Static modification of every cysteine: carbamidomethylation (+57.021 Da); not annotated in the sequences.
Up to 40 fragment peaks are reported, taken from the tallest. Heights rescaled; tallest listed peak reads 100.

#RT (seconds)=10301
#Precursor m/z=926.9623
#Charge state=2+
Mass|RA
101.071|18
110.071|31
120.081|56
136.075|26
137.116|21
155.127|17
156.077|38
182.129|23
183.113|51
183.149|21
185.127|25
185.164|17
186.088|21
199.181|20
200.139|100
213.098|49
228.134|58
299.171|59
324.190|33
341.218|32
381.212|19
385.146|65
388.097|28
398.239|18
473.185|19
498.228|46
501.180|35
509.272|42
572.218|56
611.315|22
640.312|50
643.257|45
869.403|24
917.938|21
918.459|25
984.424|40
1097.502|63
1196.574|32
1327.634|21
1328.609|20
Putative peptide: QVLGQMVIDEELLGDGH - secure, 99%
Modified residues: none
Precursor error: +3.4 ppm
Bond coverage: 13 of 16
Precursor neutral mass: 1851.910 Da
Stretches of unproven order: Q1-V2, G14-D15
Ions assigned: 101.071 [a1], 110.071 [imm. H], 156.077 [y1], 186.088 [int GQ], 200.139 [a2], 213.098 [y2], 228.134 [b2], 299.171 [int LGQ], 324.190 [b3-NH3], 341.218 [b3], 381.212 [b4-NH3], 385.146 [y4], 398.239 [b4], 498.228 [y5], 509.272 [b5-NH3], 611.315 [y6], 640.312 [b6-NH3], 869.403 [y8], 984.424 [y9], 1097.502 [y10], 1196.574 [y11], 1327.634 [y12]

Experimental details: Source species: Homo sapiens. The data were collected using HCD fragmentation.